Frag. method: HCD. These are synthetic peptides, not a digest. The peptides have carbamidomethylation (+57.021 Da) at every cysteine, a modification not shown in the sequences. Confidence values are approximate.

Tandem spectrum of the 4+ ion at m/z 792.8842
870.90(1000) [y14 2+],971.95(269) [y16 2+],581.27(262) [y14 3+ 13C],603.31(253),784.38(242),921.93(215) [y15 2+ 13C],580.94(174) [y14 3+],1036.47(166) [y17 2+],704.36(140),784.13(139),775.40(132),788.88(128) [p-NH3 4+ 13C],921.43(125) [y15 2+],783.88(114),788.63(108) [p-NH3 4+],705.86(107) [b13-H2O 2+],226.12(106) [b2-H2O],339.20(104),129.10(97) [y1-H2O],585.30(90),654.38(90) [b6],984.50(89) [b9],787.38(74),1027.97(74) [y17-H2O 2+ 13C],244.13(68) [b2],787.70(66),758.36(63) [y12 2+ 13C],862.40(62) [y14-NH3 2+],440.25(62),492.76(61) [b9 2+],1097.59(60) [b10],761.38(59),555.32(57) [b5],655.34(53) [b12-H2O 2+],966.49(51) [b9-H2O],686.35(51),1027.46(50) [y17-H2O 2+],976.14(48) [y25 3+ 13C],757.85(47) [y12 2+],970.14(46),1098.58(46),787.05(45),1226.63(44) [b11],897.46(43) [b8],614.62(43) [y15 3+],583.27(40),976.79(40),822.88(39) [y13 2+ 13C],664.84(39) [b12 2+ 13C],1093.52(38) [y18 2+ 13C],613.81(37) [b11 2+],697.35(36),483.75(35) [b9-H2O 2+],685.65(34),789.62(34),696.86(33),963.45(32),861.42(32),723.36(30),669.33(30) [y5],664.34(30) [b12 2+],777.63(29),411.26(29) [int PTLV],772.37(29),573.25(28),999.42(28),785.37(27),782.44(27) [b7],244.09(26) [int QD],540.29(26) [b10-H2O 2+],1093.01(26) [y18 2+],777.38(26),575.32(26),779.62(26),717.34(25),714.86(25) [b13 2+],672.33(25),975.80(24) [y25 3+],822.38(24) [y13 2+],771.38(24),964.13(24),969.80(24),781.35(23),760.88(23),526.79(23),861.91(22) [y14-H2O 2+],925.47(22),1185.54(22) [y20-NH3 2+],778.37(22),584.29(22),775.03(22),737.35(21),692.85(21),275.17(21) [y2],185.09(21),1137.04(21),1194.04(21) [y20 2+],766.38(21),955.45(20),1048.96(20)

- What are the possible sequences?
  DKPTLVQDSLETTPESNCVEKQHQEQK (prob. 99%)

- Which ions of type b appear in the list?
  b2, b5, b6, b7, b8, b9, b10, b11, b12 and b13.

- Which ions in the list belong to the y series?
  y2, y5, y12, y13, y14, y15, y16, y17, y18, y20 and y25.